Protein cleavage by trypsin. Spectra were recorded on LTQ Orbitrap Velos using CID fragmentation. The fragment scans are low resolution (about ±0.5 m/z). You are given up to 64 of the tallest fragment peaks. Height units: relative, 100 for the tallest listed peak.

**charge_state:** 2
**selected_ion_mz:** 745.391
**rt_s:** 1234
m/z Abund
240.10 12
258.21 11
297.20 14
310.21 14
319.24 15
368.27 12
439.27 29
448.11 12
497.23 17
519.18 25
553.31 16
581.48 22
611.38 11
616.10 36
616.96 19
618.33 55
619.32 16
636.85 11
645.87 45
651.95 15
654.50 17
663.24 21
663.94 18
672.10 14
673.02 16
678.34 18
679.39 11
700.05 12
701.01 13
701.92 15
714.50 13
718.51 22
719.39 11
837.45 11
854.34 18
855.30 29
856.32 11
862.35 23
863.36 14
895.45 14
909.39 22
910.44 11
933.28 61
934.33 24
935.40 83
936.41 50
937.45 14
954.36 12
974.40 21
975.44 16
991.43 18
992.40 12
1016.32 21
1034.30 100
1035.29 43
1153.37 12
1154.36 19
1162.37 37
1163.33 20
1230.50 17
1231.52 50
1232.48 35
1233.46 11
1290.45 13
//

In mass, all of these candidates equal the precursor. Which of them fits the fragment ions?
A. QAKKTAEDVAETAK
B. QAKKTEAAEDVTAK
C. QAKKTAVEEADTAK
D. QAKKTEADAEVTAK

Best fit: A

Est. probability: 99%
Peak identities:
m/z 310.21: b3-H2O
m/z 319.24: y3
m/z 439.27: b4-NH3
m/z 448.11: y4
m/z 519.18: y5
m/z 611.38: b6-NH3
m/z 618.33: y6
m/z 619.32: y6 M+1
m/z 636.85: b12^2 or y12-H2O^2
m/z 645.87: y12^2
m/z 854.34: b8-H2O
m/z 855.30: b8-NH3
m/z 856.32: b8-NH3 M+1
m/z 862.35: y8
m/z 863.36: y8 M+1
m/z 933.28: y9
m/z 934.33: y9 M+1
m/z 954.36: b9-NH3
m/z 1034.30: y10
m/z 1035.29: y10 M+1
m/z 1153.37: b11-H2O
m/z 1154.36: b11-NH3
m/z 1162.37: y11
m/z 1163.33: y11 M+1
m/z 1290.45: y12